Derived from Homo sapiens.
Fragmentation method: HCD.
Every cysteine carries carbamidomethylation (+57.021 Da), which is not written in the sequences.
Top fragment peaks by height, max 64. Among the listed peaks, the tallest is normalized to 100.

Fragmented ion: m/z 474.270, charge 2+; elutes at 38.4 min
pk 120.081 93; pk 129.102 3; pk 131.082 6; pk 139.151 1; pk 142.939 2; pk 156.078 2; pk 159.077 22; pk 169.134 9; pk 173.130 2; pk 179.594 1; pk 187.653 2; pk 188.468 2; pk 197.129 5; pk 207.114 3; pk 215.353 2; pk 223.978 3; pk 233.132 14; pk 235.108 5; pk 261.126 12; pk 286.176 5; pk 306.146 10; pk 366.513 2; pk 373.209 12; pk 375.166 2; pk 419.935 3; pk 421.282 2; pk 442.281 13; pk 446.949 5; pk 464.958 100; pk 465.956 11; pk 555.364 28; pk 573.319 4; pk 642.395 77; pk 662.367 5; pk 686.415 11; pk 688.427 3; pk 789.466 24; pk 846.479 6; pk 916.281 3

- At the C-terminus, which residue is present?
  A, that is, alanine.

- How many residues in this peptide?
  Length: 9 residues.

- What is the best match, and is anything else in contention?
  TGFSIRPVA (confidence 0.99)

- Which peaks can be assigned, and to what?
  286.18: y3
442.28: y4
555.36: y5
642.40: y6
789.47: y7
846.48: y8
159.08: b2
306.15: b3
662.37: b6
375.17: b4-H2O
131.08: a2
169.13: int PV-CO
197.13: int PV
207.11: int FS-CO
235.11: int FS
120.08: imm. F